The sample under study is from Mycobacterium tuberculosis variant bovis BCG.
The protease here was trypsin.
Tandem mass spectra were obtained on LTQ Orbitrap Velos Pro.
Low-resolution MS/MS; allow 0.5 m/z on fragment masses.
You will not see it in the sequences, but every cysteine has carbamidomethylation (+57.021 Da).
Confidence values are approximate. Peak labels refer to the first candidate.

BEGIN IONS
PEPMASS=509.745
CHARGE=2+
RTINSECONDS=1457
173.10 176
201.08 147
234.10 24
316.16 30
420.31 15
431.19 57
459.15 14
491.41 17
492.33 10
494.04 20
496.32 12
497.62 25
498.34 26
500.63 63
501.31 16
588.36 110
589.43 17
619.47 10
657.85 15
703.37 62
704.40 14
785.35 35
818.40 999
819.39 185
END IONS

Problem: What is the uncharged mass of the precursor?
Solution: That works out to 1017.475 Da: (m/z − 1.00728) × 2.

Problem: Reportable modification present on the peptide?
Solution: Nope.

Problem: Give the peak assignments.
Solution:
- 818.40: y7
- 819.39: y7+i
- 173.10: a2
- 201.08: b2
- 588.36: y5
- 500.63: prec-18(2+)
- 703.37: y6
- 431.19: b4
- 785.35: b7
- 316.16: b3
- 234.10: y2
- 589.43: y5+i
- 704.40: y6+i

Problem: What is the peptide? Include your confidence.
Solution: TVDDPAWSK 99%